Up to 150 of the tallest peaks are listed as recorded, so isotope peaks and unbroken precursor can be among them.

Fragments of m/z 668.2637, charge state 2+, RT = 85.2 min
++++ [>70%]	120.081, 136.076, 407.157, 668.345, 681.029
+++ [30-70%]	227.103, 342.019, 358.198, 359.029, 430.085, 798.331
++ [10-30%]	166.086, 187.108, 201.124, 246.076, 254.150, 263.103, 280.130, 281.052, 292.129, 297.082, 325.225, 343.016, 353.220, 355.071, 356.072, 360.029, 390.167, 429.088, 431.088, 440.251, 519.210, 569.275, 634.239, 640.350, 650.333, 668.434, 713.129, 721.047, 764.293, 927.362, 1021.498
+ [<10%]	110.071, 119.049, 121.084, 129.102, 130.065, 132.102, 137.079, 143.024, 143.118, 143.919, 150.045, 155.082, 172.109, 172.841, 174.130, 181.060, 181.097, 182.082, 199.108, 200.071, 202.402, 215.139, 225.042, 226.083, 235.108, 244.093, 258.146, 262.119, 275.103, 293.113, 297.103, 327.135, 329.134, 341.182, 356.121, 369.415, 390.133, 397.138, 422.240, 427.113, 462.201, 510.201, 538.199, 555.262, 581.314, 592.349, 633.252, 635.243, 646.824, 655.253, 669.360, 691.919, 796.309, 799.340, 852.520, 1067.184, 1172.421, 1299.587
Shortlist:
#1 YQDMPEYENF - 99%
Modified residues: none | Molecular formula: C60H78N12O21S | Mass error: +0.2 ppm | Matched intensity: 31% | Bond coverage: 7 of 9 | Residues whose order the peaks leave open: Y1-Q2, P5-E6
Labelled peaks:
166.086	y1
280.130	y2
798.331	y6
292.129	b2
407.157	b3
538.199	b4
764.293	b6
927.362	b7
262.119	y2-H2O
263.103	y2-NH3
275.103	b2-NH3
390.133	b3-NH3
510.201	a4
390.167	int. PEY
519.210	int. PEYE
633.252	int. PEYEN
120.081	F immonium
136.076	Y immonium
121.084	F immonium 13C
137.079	Y immonium 13C
799.340	y6 13C

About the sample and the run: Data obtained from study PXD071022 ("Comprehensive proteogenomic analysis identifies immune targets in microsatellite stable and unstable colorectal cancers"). Material from Homo sapiens was analysed. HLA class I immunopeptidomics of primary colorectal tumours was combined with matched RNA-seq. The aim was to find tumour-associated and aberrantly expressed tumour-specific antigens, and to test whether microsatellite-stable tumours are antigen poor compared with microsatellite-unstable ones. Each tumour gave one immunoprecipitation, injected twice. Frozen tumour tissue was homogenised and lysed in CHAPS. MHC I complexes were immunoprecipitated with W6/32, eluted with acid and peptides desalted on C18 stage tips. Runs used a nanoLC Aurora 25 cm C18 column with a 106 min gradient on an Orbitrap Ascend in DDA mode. Sample conditions: material: primary tumor tissue (colon); clinical group: colorectal adenocarcinoma; extract: HLA class I peptides (W6/32 immunoprecipitation). Peptides analyzed as is, no protease digest. Measured on Orbitrap Ascend.